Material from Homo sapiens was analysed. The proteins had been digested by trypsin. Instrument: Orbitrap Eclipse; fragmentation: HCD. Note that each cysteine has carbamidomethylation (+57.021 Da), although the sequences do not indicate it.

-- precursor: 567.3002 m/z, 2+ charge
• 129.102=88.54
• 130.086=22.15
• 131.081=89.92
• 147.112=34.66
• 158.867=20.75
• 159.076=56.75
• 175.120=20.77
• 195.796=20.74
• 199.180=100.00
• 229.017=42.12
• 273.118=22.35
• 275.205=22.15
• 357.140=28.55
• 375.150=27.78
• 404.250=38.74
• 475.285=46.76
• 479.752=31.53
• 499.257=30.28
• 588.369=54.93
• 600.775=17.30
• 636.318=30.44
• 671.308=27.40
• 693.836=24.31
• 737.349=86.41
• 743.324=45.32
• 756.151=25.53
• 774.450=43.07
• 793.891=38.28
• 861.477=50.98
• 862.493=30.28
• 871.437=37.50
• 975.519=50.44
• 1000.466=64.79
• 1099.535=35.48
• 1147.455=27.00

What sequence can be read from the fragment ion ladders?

Precursor m/z 567.3002 at 2+ works out to 1132.586 Da neutral mass.

The y series is read from the C-terminus and starts from water plus a proton (19.018):
y1 147.112: +128.094 = K
y2 275.205: +128.093 = K
y3 404.250: +129.045 = E
y4 475.285: +71.035 = A
y5 588.369: +113.084 = L/I
y6 774.450: +186.081 = W
y7 861.477: +87.027 = S
y8 975.519: +114.042 = N
Step from the last y ion to MH+: 158.07 = tentatively A + S, or G + T, order unknown

b series, reading in from the N-terminus, initial value a proton (1.007):
b2 159.076: +158.069 = tentatively A + S, or G + T, order unknown
b3 273.118: +114.042 = N

These singly charged ions give only part of the sequence: [gap 158.069]NSWLAEKK. Each L may be isoleucine.

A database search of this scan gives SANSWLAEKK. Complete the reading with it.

SA accounts for the 158.069 gap (calc. 158.069).
Peptide mass: 1132.588 Da (calculated).

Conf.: 0.99
Assignments:
y1-H2O 129.102
y1-NH3 130.086
a2 131.081
y1 147.112
b2 159.076
b3 273.118
y2 275.205
y3 404.250
y4 475.285
y8-NH3^2+ 479.752
y5 588.369
y6 774.450
y7 861.477
y8 975.519
Looks chimeric with: LLSDATVEKDESHAGK, charge 3, m/z 567.29; its peaks: y5 499.257, y7 743.324, y9 1000.466, y10 1099.535